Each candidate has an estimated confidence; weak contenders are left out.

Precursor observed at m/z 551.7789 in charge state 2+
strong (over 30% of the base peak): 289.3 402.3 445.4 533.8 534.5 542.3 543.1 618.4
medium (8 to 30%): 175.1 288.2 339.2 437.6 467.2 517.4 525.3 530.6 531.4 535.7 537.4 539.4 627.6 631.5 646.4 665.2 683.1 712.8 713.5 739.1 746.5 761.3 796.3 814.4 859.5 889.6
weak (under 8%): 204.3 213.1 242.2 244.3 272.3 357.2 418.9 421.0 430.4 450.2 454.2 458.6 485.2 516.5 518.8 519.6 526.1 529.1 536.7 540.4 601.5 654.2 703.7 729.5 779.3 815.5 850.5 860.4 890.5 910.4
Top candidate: ENLQSEINR
Assignment confidence: very strong, 99%
Modifications: none
Chemical formula: C44H75N15O18
Theoretical neutral mass: 1101.5415 Da
Mass error: +1.6 ppm
Residues the ladder does not order: E1-N2
What each peak is:
542.3 → parent-H2O 2+
618.4 → y5
289.3 → y2
402.3 → y3
467.2 → b4-H2O
746.5 → y6
531.4 → y4
339.2 → b3-H2O
814.4 → b7
859.5 → y7
175.1 → y1
430.4 → y7 2+
485.2 → b4
272.3 → y2-NH3
815.5 → b7 iso1
729.5 → y6-NH3
357.2 → b3
860.4 → y7 iso1
244.3 → b2

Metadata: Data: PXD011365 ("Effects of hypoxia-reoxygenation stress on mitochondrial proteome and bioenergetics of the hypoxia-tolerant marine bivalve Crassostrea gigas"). Species: Magallana gigas. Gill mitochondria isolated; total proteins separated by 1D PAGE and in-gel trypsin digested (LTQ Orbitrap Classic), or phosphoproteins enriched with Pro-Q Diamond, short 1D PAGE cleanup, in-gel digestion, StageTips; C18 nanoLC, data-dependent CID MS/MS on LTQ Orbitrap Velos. Sample conditions: material: gill mitochondria. Digested with trypsin. The method of fragmentation was CID. The fragment scans are low resolution (about ±0.5 m/z).